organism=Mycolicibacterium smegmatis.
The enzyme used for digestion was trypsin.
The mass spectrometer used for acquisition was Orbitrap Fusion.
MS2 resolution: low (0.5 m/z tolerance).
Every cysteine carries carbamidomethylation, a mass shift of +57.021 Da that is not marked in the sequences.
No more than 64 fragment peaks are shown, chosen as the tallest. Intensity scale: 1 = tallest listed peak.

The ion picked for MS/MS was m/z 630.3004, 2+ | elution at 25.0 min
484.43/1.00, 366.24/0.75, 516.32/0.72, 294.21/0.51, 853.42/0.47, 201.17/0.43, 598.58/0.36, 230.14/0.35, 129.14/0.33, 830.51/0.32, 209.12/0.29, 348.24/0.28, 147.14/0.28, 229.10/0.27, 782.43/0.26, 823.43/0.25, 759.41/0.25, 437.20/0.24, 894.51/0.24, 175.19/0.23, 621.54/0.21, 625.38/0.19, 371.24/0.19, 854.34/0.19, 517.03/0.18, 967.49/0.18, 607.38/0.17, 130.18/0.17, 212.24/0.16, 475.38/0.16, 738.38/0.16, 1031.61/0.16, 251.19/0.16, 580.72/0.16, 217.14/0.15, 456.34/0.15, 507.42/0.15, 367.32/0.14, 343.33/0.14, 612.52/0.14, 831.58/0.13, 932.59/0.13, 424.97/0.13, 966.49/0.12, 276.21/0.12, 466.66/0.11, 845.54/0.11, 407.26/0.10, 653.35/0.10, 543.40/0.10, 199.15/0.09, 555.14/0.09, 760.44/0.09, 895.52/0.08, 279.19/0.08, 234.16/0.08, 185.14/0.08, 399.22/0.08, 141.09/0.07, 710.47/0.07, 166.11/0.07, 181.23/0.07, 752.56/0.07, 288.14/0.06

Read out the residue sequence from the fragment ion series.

Precursor m/z 630.3004 at 2+ works out to 1258.586 Da neutral mass.

y series | from C-terminus | start H2O + H+ (19.018):
y1 147.14: +128.12 = K/Q
y2 294.21: +147.07 = possibly F, or M(+15.99)
y3 407.26: +113.05 = L/I
y5 607.38: +200.12 = maybe A + E, or L/I + S, or T + V; order not shown
y7 823.43: +216.05 = maybe D + T, or E + S; order not shown
y8 894.51: +71.08 = A
y9 1031.61: +137.10 = H
MH+ minus the last y ion: 227.98 = maybe D + L/I, or E + V, or M + P, or N + N; order not shown

Here is the b series, read from the N-terminus and starting from a proton (1.007):
b2 229.10: +228.09 = maybe D + L/I, or E + V, or M + P, or N + N; order not shown
b3 366.24: +137.14 = H
b4 437.20: +70.96 = A
b6 653.35: +216.15 = maybe D + T, or E + S; order not shown
b7 782.43: +129.08 = E
b8 853.42: +70.99 = A
b9 966.49: +113.07 = L/I
Delta (MH+ - H2O - last b): 275.09 = maybe C(+57.02) + D, or F + K/Q, or K/Q + M(+15.99); order not shown

Together the steps give <gap 228.09>HA<gap 216.15>EAL<gap 147.07>(K/Q), with each open stretch written as its mass. I and L are not distinguished.

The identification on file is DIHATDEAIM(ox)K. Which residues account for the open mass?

DI weighs 228.111, for the gap of 228.09.
TD weighs 216.075, for the gap of 216.15.
M(ox) weighs 147.035, for the gap of 147.07.
Its calculated mass is 1258.586 Da, and the precursor gives 1258.586.

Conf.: 99%
Ion assignments: 147.14 -> y1, 294.21 -> y2, 407.26 -> y3, 607.38 -> y5, 823.43 -> y7, 894.51 -> y8, 1031.61 -> y9, 516.32 -> y9++, 229.10 -> b2, 366.24 -> b3, 437.20 -> b4, 653.35 -> b6, 782.43 -> b7, 853.42 -> b8, 966.49 -> b9, 129.14 -> y1-H2O, 276.21 -> y2-H2O, 348.24 -> b3-H2O, 201.17 -> a2, 625.38 -> a6, 621.54 -> parent-H2O++, 367.32 -> b3 iso1, 854.34 -> b8 iso1, 895.52 -> y8 iso1